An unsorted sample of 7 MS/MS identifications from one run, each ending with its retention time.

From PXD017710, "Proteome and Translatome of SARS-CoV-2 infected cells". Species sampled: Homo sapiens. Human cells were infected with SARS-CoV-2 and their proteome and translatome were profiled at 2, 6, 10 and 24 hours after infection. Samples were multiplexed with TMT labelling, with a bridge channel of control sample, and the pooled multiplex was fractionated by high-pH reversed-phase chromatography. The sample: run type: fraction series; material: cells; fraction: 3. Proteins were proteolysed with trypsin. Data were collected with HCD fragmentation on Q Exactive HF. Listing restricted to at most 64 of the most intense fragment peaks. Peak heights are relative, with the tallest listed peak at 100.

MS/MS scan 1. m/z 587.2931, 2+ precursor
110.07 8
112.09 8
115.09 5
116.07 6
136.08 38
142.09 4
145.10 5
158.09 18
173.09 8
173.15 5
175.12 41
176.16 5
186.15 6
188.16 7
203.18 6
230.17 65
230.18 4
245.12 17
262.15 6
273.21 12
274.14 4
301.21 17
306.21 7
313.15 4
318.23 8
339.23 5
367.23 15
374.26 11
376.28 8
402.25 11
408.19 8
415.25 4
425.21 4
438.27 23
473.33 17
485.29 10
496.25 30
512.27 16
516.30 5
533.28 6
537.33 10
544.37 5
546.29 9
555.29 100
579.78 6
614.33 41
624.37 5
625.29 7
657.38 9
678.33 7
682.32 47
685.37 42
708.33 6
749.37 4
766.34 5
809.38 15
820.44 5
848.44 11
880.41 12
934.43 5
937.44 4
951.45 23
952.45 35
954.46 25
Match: [+229.1629]-ATM[+15.9949]EAYSR
Confidence in the match: high, 99%
Marked peaks: 175.12 is y1; 262.15 is y2; 425.21 is y3; 496.25 is y4; 625.29 is y5; 313.15 is y5²⁺; 301.21 is b1; 402.25 is b2; 678.33 is b4; 749.37 is b5; 158.09 is y1-NH3; 245.12 is y2-NH3; 408.19 is y3-NH3; 708.33 is y6-CH4SO; 809.38 is y7-CH4SO; 485.29 is b3-CH4SO; 614.33 is b4-CH4SO; 685.37 is b5-CH4SO; 848.44 is b6-CH4SO; 273.21 is a1; 374.26 is a2; 555.29 is prec-CH4SO²⁺; 112.09 is imm. R-NH3; 136.08 is imm. Y; 230.17 is tag ion
Recorded at 11.6 min

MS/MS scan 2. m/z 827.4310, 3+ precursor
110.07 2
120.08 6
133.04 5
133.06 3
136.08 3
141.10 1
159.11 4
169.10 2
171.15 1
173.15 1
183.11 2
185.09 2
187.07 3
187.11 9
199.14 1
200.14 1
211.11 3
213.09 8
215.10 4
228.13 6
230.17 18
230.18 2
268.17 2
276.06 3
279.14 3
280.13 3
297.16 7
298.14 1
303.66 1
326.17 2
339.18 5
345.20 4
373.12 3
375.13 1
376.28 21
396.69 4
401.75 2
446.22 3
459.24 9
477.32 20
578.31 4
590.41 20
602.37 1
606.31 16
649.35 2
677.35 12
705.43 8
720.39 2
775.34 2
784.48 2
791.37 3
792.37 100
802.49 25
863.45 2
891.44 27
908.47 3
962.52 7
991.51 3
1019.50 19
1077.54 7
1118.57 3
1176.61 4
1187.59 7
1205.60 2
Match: [+229.1629]-DNFADVQVSVVDC[+57.0215]PDLTK[+229.1629]
Confidence in the match: high, 99%
Marked peaks: 376.28 is y1; 477.32 is y2; 590.41 is y3; 705.43 is y4; 802.49 is y5; 401.75 is y5²⁺; 962.52 is y6; 1077.54 is y7; 1176.61 is y8; 345.20 is b1; 459.24 is b2; 606.31 is b3; 677.35 is b4; 792.37 is b5; 891.44 is b6; 1019.50 is b7; 1118.57 is b8; 1205.60 is b9; 784.48 is y5-H2O; 775.34 is b5-NH3; 1187.59 is b9-H2O; 578.31 is a3; 649.35 is a4; 863.45 is a6; 991.51 is a7; 159.11 is int VS-CO; 169.10 is int VS-H2O; 171.15 is int VV-CO; 185.09 is int PD-CO; 187.07 is int AD; 187.11 is int VS; 199.14 is int VV; 200.14 is int VQ-CO; 213.09 is int PD; 215.10 is int DV; 228.13 is int VQ; 276.06 is int DC[+57.0215]; 326.17 is int PDL; 373.12 is int DC[+57.0215]P; 375.13 is int VDC[+57.0215]; 120.08 is imm. F; 133.04 is imm. C(cam); 230.17 is tag ion
Recorded at 106.4 min

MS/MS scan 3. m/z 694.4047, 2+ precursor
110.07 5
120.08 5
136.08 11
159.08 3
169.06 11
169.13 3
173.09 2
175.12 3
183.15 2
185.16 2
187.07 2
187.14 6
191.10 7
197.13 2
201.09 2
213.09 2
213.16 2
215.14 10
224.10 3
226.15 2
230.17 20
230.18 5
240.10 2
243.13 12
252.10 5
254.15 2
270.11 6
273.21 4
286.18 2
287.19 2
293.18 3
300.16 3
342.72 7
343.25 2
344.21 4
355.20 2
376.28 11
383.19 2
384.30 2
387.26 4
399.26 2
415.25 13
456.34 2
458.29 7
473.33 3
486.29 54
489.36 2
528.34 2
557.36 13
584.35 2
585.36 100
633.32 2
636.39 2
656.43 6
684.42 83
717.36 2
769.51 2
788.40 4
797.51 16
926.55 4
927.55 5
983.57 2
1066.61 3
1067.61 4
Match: [+229.1629]-GGAAVVLEGTLTA
Confidence in the match: high, 99%
Marked peaks: 191.10 is y2; 287.19 is b1; 344.21 is b2; 415.25 is b3; 486.29 is b4; 585.36 is b5; 684.42 is b6; 797.51 is b7; 926.55 is b8; 983.57 is b9; 173.09 is y2-H2O; 286.18 is y3-H2O; 1066.61 is b10-H2O; 387.26 is a3; 458.29 is a4; 557.36 is a5; 656.43 is a6; 769.51 is a7; 159.08 is int GT; 169.06 is int EG-H2O; 185.16 is int VL-CO; 187.07 is int EG; 187.14 is int TL-CO; 197.13 is int TL-H2O; 213.16 is int VL; 215.14 is int TL; 243.13 is int LE; 300.16 is int LEG; 230.17 is tag ion; 927.55 is b8+i
Recorded at 100.2 min

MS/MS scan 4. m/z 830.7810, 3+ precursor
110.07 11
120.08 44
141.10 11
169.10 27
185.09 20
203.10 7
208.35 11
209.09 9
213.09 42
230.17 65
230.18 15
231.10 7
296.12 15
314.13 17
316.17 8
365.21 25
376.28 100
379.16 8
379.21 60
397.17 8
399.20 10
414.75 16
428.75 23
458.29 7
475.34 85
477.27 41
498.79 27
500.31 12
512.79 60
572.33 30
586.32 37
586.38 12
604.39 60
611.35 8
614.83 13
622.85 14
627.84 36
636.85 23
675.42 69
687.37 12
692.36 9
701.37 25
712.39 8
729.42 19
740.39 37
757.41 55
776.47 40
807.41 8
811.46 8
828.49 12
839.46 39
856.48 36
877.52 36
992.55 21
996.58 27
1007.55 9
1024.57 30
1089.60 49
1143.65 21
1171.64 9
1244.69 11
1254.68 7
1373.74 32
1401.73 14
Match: [+229.1629]-NRQEVPAFTEPDTTAEVK[+229.1629]
Confidence in the match: high, 99%
Marked peaks: 376.28 is y1; 475.34 is y2; 604.39 is y3; 675.42 is y4; 776.47 is y5; 877.52 is y6; 992.55 is y7; 1089.60 is y8; 500.31 is b2; 757.41 is b4; 379.21 is b4²⁺; 856.48 is b5; 428.75 is b5²⁺; 477.27 is b6²⁺; 1024.57 is b7; 512.79 is b7²⁺; 1171.64 is b8; 586.32 is b8²⁺; 636.85 is b9²⁺; 1401.73 is b10; 701.37 is b10²⁺; 807.41 is b12²⁺; 586.38 is y3-H2O; 611.35 is b3-NH3; 740.39 is b4-NH3; 839.46 is b5-NH3; 1007.55 is b7-NH3; 1254.68 is b9-H2O; 627.84 is b9-H2O²⁺; 692.36 is b10-H2O²⁺; 729.42 is a4; 828.49 is a5; 996.58 is a7; 1143.65 is a8; 1373.74 is a10; 141.10 is int PA-CO; 169.10 is int PA; 185.09 is int PD-CO; 203.10 is int TT; 213.09 is int PD; 231.10 is int TE; 296.12 is int PDT-H2O; 314.13 is int PDT; 316.17 is int PAF; 120.08 is imm. F; 230.17 is tag ion
Recorded at 60.4 min

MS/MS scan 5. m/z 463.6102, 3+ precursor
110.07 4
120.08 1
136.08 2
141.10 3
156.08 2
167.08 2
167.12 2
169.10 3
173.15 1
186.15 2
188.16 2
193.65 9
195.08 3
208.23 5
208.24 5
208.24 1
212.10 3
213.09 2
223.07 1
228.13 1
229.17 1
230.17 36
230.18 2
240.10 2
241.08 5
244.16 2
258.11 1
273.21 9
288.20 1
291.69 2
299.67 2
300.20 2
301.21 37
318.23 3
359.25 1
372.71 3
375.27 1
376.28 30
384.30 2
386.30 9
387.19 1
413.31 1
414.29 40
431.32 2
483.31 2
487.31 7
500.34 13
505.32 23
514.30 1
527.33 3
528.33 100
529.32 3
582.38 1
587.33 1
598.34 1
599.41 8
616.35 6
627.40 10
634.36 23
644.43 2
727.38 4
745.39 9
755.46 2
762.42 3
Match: [+229.1629]-AINVQEEK[+229.1629]
Confidence in the match: high, 99%
Marked peaks: 376.28 is y1; 505.32 is y2; 634.36 is y3; 762.42 is y4; 301.21 is b1; 414.29 is b2; 528.33 is b3; 627.40 is b4; 755.46 is b5; 359.25 is y1-NH3; 487.31 is y2-H2O; 244.16 is y2-H2O²⁺; 616.35 is y3-H2O; 745.39 is y4-NH3; 372.71 is y4-H2O²⁺; 273.21 is a1; 386.30 is a2; 500.34 is a3; 599.41 is a4; 228.13 is int IN; 240.10 is int QE-H2O; 258.11 is int QE; 230.17 is tag ion
Recorded at 39.8 min

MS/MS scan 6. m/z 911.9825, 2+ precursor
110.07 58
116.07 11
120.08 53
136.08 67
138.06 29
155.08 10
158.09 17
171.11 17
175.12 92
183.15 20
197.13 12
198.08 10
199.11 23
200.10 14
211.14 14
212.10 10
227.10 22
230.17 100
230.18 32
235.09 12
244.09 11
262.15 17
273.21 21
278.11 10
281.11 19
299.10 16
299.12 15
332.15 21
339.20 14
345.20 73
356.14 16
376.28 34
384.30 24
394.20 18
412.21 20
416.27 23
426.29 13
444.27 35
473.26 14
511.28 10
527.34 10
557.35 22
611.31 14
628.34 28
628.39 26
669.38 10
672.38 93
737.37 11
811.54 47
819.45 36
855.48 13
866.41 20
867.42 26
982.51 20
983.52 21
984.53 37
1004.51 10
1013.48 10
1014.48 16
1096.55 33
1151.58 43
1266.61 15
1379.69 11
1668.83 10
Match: [+229.1629]-DVLDFYNVPIQDR
Confidence in the match: high, 99%
Marked peaks: 175.12 is y1; 628.34 is y5; 1004.51 is y8; 1151.58 is y9; 1266.61 is y10; 1379.69 is y11; 345.20 is b1; 444.27 is b2; 557.35 is b3; 672.38 is b4; 819.45 is b5; 982.51 is b6; 1096.55 is b7; 158.09 is y1-NH3; 611.31 is y5-NH3; 416.27 is a2; 183.15 is int PI-CO; 197.13 is int VP; 211.14 is int PI; 244.09 is int QD; 278.11 is int YN; 339.20 is int PIQ; 120.08 is imm. F; 136.08 is imm. Y; 230.17 is tag ion
Recorded at 108.9 min

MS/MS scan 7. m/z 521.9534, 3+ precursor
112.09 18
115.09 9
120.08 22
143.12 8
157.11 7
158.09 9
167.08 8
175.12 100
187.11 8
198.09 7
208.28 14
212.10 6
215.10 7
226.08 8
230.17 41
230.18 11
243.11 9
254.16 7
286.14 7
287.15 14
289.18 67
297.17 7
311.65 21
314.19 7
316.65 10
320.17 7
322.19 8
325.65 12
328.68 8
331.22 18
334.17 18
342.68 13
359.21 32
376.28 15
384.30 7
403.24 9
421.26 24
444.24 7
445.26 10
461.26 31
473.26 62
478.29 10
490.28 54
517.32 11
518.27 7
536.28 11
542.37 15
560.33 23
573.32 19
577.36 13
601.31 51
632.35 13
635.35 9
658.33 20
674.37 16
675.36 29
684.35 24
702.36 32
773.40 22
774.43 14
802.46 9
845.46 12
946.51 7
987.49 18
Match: [+229.1629]-ENQTAVDVFRR
Confidence in the match: high, 99%
Marked peaks: 175.12 is y1; 331.22 is y2; 478.29 is y3; 577.36 is y4; 289.18 is y4²⁺; 359.21 is b1; 473.26 is b2; 601.31 is b3; 702.36 is b4; 773.40 is b5; 987.49 is b7; 157.11 is y1-H2O; 158.09 is y1-NH3; 314.19 is y2-NH3; 461.26 is y3-NH3; 560.33 is y4-NH3; 674.37 is y5-H2O; 675.36 is y5-NH3; 774.43 is y6-NH3; 845.46 is y7-NH3; 946.51 is y8-NH3; 684.35 is b4-H2O; 445.26 is a2; 573.32 is a3; 187.11 is int VD-CO; 215.10 is int VD; 243.11 is int NQ; 286.14 is int AVD; 403.24 is int VFR; 518.27 is int DVFR; 112.09 is imm. R-NH3; 120.08 is imm. F; 230.17 is tag ion
Recorded at 36.7 min